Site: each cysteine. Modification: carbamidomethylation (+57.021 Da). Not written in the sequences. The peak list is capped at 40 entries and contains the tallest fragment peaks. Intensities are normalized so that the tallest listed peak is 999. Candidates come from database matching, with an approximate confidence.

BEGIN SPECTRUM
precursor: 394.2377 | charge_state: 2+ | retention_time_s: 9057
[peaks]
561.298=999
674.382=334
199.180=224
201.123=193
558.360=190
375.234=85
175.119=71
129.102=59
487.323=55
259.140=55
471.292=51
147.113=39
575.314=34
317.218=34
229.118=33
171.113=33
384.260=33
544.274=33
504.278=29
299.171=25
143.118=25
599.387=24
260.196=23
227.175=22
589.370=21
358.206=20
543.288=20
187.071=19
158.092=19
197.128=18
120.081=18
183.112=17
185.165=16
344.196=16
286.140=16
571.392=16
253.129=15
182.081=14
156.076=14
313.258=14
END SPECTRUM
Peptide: IIGEVTR (0.99)
Modifications: none
Calculated monoisotopic mass: 786.4600 Da
Mass error: +1.1 ppm
Backbone bonds with an ion: 5 of 6
Measured neutral mass: 786.461 Da
Marked peaks: 143.118 = IG-CO internal, 158.092 = y1-NH3, 171.113 = IG internal, 175.119 = y1, 183.112 = VT-H2O internal, 187.071 = GE internal, 199.180 = a2, 201.123 = VT internal, 227.175 = b2, 229.118 = EV internal, 259.140 = y2-NH3, 286.140 = GEV internal, 358.206 = y3-NH3, 375.234 = y3, 504.278 = y4, 543.288 = y5-H2O, 544.274 = y5-NH3, 561.298 = y5, 674.382 = y6

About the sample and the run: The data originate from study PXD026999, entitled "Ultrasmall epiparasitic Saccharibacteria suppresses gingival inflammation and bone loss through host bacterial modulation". The sample comes from Schaalia odontolytica. The study asks how association with the ultrasmall epibiont Saccharibacteria (TM7) changes its host bacterium Schaalia odontolytica XH001 and its ability to induce periodontal inflammation. Cell wall proteomes of XH001 cultures with and without the TM7 epibiont (5 biological replicates each) were compared by nanoLC-MS/MS. Conditions of this sample: material: cell wall; medium: brain heart infusion (BHI) broth; time: 24 h growth; extract: mutanolysin-released cell wall proteins. Peptides were produced with trypsin as the protease. Instrument | Orbitrap Fusion.